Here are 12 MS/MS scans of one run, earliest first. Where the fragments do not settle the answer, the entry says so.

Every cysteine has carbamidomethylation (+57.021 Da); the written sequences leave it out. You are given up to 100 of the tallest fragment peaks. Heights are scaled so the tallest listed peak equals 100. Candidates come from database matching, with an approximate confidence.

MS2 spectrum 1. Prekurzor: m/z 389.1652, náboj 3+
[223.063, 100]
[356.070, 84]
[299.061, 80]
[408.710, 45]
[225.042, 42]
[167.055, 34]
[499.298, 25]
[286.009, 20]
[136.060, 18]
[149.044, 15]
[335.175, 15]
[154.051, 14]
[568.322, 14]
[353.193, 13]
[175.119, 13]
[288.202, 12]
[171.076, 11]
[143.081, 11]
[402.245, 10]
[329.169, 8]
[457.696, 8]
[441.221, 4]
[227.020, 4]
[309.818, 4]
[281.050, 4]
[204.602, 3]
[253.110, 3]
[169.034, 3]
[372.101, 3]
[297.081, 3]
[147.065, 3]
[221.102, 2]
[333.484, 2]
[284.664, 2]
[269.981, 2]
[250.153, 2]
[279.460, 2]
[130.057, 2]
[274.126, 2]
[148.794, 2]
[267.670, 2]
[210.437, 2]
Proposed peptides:
1. SM[Oxidation]QHS[Phospho]PNLR (98%)
Peak annotations: 171.08 [b2-CH4SO]; 175.12 [y1]; 250.15 [y4++]; 284.66 [y5-H3PO4++]; 288.20 [y2]; 353.19 [y6-H3PO4++]; 402.25 [y3]; 457.70 [y7-NH3++]; 499.30 [y4]; 568.32 [y5-H3PO4]

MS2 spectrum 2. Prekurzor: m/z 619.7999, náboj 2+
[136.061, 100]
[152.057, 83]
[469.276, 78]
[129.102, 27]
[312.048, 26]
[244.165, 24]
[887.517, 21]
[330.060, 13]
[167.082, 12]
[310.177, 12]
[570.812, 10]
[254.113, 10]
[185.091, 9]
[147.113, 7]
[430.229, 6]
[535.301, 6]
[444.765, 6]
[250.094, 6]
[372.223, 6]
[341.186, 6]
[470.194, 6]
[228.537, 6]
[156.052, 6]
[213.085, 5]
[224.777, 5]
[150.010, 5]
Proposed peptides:
1. S[Phospho]PSPALHPPQK (55%)
2. SPS[Phospho]PALHPPQK (45%)
The peaks do not settle the modification site.
Peak annotations under the best match: 129.10 [y1-H2O]; 147.11 [y1]; 167.08 [b2-H3PO4]; 254.11 [b3-H3PO4]; 372.22 [y3]; 469.28 [y4]; 570.81 [precursor-H3PO4++]; 887.52 [y8]

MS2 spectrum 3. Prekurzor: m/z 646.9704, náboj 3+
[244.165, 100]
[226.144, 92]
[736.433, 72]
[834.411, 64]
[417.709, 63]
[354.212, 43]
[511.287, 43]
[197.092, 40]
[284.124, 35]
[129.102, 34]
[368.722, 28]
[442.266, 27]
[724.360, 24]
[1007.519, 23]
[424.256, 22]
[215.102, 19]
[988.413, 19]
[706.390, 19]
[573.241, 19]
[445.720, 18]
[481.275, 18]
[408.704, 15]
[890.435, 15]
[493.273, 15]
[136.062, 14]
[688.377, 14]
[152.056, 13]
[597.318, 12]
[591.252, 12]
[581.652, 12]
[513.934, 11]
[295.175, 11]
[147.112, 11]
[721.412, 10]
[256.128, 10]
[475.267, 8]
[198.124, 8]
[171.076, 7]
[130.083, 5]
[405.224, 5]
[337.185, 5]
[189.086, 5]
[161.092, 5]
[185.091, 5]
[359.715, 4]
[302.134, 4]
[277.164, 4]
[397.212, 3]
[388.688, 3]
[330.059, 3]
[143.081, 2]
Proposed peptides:
1. [Acetyl]-ATSPQKS[Phospho]PSVPKS[Phospho]PTPK (65%)
2. [Acetyl]-ATSPQKS[Phospho]PSVPKSPT[Phospho]PK (20%)
3. [Acetyl]-ATS[Phospho]PQKSPSVPKS[Phospho]PTPK (10%)
The peaks do not settle the modification site.
Peak annotations under the best match: 129.10 [y1-H2O]; 147.11 [y1]; 161.09 [int. TS-CO]; 171.08 [int. TS-H2O]; 185.09 [int. SP]; 189.09 [int. TS]; 197.09 [b2-H2O]; 215.10 [b2]; 244.17 [y2]; 284.12 [b3-H2O]; 302.13 [b3]; 354.21 [int. PQK]; 368.72 [y7-H3PO4++]; 408.70 [y7-H2O++]; 417.71 [y7++]; 424.26 [y4-H2O]; 442.27 [y4]; 511.29 [y5-H3PO4]; 591.25 [y5-H2O]; 724.36 [b7-H3PO4]; 736.43 [y7-H3PO4]; 834.41 [y7]; 988.41 [b9-H2O]; 1007.52 [b10-H3PO4]

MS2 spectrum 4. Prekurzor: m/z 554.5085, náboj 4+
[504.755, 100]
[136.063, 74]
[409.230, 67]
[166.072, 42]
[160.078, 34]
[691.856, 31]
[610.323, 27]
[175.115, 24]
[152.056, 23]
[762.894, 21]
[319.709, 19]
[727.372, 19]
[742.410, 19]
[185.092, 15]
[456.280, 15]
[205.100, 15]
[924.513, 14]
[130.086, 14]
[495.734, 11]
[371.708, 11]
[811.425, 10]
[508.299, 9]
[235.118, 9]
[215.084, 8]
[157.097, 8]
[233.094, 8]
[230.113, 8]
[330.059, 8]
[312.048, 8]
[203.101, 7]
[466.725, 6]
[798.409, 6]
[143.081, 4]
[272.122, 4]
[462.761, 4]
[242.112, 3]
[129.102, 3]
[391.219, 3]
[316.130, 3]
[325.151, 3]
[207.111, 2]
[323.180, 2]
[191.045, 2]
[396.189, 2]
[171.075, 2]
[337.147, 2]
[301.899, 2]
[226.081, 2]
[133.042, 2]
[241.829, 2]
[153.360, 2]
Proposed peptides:
1. MTTTSAAAYGTHLS[Phospho]PHVPHR (99%)
Peak annotations: 205.10 [a2]; 215.08 [b2-H2O]; 230.11 [int. SAA]; 233.09 [b2]; 316.13 [b3-H2O]; 323.18 [y5++]; 371.71 [y6++]; 391.22 [y3-H2O]; 409.23 [y3]; 462.76 [y8-H3PO4++]; 508.30 [y4]; 610.32 [y11-H3PO4++]; 691.86 [y12-H3PO4++]; 727.37 [y13-H3PO4++]; 742.41 [y6]; 762.89 [y14-H3PO4++]; 798.41 [y15-H3PO4++]; 811.43 [y7-H3PO4]; 924.51 [y8-H3PO4]

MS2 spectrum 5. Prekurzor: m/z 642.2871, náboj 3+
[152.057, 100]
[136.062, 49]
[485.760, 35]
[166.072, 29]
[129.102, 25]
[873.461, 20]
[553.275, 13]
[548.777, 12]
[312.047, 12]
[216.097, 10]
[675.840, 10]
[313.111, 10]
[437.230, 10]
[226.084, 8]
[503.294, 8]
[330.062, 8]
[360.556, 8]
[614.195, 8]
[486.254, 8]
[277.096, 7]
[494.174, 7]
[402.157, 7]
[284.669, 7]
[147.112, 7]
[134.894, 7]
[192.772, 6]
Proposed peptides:
1. ENSQLDTS[Phospho]PPCLGGNKK (60%)
2. ENS[Phospho]QLDTSPPCLGGNKK (15%)
3. ENSQLDT[Phospho]SPPCLGGNKK (10%)
The peaks do not settle the modification site.
Peak annotations under the best match: 129.10 [y1-H2O]; 147.11 [y1]; 216.10 [a2]; 226.08 [b2-H2O]; 313.11 [b3-H2O]; 437.23 [y8++]; 485.76 [y9++]; 503.29 [y5]; 873.46 [y8]

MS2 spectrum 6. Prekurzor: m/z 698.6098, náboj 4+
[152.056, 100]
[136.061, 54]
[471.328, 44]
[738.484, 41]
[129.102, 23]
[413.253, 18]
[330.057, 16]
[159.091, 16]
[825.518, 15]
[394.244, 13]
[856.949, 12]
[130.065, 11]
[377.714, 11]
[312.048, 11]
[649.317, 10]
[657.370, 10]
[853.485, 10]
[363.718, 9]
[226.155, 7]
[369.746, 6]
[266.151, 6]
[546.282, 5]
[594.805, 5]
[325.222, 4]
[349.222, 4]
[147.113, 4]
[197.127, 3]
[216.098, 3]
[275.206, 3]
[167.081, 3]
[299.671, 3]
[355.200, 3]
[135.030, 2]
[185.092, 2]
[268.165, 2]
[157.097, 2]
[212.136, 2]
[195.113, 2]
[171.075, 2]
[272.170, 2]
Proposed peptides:
1. KPPAPPS[Phospho]PVQSQSPSTNWSPAVPVKK (85%)
2. something unlisted (15%)
Peak annotations: 129.10 [y1-H2O]; 147.11 [y1]; 159.09 [immonium W]; 226.16 [b2]; 266.15 [int. PPA]; 268.17 [int. PAV]; 275.21 [y2]; 325.22 [int. PVK]; 355.20 [int. SPAV]; 369.75 [y7++]; 377.71 [b8-H3PO4++]; 394.24 [b4]; 471.33 [y4]; 738.48 [y7]; 825.52 [y8]; 853.49 [b9-H3PO4]; 856.95 [y16++]

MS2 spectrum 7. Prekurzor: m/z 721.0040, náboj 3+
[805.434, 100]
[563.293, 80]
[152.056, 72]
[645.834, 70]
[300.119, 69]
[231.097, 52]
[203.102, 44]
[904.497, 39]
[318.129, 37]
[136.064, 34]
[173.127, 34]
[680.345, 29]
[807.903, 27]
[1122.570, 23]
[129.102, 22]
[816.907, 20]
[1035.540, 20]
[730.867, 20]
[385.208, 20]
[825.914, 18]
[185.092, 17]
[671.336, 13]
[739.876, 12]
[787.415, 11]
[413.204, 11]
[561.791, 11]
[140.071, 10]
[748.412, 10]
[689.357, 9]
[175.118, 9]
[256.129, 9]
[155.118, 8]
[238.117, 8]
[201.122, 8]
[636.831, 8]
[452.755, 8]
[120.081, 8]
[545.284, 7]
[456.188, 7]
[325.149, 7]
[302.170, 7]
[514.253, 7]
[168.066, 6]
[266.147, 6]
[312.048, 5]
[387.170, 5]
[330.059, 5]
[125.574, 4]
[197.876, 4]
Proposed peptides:
1. TESITATS[Phospho]PASMVGGKPGSFR (95%)
Peak annotations: 120.08 [immonium F]; 173.13 [int. SI-CO]; 175.12 [y1]; 201.12 [int. SI]; 203.10 [a2]; 231.10 [b2]; 238.12 [int. PAS-H2O]; 256.13 [int. PAS]; 300.12 [b3-H2O]; 302.17 [int. SIT]; 318.13 [b3]; 387.17 [int. PASM]; 413.20 [b4-H2O]; 452.76 [y9++]; 514.25 [b5-H2O]; 545.28 [y5-H2O]; 561.79 [y11++]; 563.29 [y5]; 636.83 [y13-H2O++]; 645.83 [y13++]; 680.35 [y14-H3PO4++]; 730.87 [y15-H3PO4++]; 748.41 [y7]; 787.42 [y8-H2O]; 805.43 [y8]; 816.91 [y17-H3PO4++]; 904.50 [y9]; 1035.54 [y10]; 1122.57 [y11]

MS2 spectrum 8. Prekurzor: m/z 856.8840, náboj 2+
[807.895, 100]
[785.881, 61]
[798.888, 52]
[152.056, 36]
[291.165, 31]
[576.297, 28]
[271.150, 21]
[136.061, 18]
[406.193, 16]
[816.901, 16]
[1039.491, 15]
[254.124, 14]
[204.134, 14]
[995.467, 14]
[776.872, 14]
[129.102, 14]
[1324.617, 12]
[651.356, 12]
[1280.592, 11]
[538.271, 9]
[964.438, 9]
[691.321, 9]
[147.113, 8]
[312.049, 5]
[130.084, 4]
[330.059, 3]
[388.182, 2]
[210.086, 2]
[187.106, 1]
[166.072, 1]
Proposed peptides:
1. NRPTS[Phospho]ISWDGLDSGK (70%)
2. NRPT[Phospho]SISWDGLDSGK (25%)
The peaks do not settle the modification site.
Peak annotations under the best match: 129.10 [y1-H2O]; 130.08 [y1-NH3]; 147.11 [y1]; 187.11 [y2-NH3]; 204.13 [y2]; 254.12 [b2-NH3]; 271.15 [b2]; 291.17 [y3]; 388.18 [y4-H2O]; 406.19 [y4]; 538.27 [b5-H3PO4]; 576.30 [y6]; 651.36 [b6-H3PO4]; 691.32 [y7]; 807.90 [precursor-H3PO4++]; 964.44 [y9]; 1039.49 [b9-H3PO4]; 1324.62 [b12-H3PO4]

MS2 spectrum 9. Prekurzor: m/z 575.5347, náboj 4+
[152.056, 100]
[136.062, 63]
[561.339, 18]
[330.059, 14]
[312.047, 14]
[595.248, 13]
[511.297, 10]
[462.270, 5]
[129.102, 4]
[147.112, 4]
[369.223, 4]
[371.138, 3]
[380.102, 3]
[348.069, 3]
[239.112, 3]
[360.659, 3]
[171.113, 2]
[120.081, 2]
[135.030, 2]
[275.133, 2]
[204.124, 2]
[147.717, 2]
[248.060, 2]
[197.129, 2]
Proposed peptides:
1. VPPAPVPCPPPSPGPSAVPSS[Phospho]PK (50%)
2. VPPAPVPCPPPSPGPSAVPS[Phospho]SPK (5%)
3. something unlisted (45%)
The peaks do not settle the modification site.
Peak annotations under the best match: 129.10 [y1-H2O]; 147.11 [y1]; 197.13 [b2]; 462.27 [b5]; 561.34 [b6]; 595.25 [y5]

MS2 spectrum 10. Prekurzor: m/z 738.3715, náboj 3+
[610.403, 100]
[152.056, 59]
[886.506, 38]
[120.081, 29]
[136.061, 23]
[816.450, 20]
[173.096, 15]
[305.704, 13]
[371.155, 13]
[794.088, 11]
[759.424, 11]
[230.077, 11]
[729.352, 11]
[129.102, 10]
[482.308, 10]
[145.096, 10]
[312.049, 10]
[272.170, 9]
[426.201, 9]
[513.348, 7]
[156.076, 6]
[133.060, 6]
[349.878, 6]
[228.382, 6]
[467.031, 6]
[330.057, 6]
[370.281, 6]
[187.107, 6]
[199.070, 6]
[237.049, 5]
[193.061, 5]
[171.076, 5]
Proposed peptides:
1. TAS[Phospho]EINFDKLQFEPPLRK (80%)
2. T[Phospho]ASEINFDKLQFEPPLRK (10%)
The peaks do not settle the modification site.
Peak annotations under the best match: 120.08 [immonium F]; 129.10 [y1-H2O]; 145.10 [a2]; 305.70 [y5++]; 371.16 [b4-H3PO4]; 513.35 [y4]; 610.40 [y5]; 759.42 [y12++]; 816.45 [y13++]; 886.51 [y7]

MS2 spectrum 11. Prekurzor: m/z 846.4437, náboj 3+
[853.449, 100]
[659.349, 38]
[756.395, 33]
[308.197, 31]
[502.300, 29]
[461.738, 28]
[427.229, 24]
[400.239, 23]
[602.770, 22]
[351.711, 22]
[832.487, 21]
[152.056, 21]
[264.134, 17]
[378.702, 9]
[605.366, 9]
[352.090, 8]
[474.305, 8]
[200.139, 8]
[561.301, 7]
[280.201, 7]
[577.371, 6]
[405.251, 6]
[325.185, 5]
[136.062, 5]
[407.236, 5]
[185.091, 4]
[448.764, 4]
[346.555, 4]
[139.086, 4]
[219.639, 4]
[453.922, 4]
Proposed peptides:
1. NLPPLPSLPPPPLPSS[Phospho]PPPSSVNR (75%)
2. NLPPLPSLPPPPLPS[Phospho]SPPPSSVNR (10%)
The peaks do not settle the modification site.
Peak annotations under the best match: 185.09 [int. PS]; 200.14 [a2]; 308.20 [int. LPP]; 325.19 [b3]; 352.09 [int. PSS[Phospho]]; 378.70 [y7++]; 405.25 [int. PPLP]; 427.23 [y8++]; 461.74 [y9-H3PO4++]; 502.30 [int. PPPPL]; 602.77 [y11++]; 605.37 [int. PPLPSL]; 659.35 [y6]; 756.40 [y7]; 832.49 [b8]; 853.45 [y8]

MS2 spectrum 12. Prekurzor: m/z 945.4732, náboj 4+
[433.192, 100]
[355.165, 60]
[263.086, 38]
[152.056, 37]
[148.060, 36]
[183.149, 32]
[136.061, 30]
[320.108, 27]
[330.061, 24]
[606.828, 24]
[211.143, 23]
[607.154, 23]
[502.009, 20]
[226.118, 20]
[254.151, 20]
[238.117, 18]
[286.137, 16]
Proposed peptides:
1. LSAAPCIRPSSS[Phospho]PPTVAPASASLPQPILSNQGILGDE (25%)
2. LSAAPCIRPSSSPPTVAPASASLPQPILS[Phospho]NQGILGDE (5%)
3. LSAAPCIRPSSSPPTVAPASAS[Phospho]LPQPILSNQGILGDE (5%)
4. LSAAPCIRPSSSPPTVAPAS[Phospho]ASLPQPILSNQGILGDE (5%)
5. something unlisted (60%)
The peaks do not settle the modification site.
Peak annotations under the best match: 148.06 [y1]; 183.15 [int. LP-CO]; 211.14 [int. LP]; 226.12 [int. PQ]; 254.15 [b3-H2O]; 263.09 [y2]; 320.11 [y3]; 433.19 [y4]

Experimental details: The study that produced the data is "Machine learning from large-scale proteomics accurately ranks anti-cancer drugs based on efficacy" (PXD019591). The origin of the sample is Homo sapiens. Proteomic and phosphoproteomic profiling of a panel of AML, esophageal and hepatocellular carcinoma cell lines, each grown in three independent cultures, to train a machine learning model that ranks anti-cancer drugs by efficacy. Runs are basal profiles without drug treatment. Experimental condition: material: cancer cell line. Digestion was done with trypsin. The experiment used Q Exactive Plus as its mass spectrometer.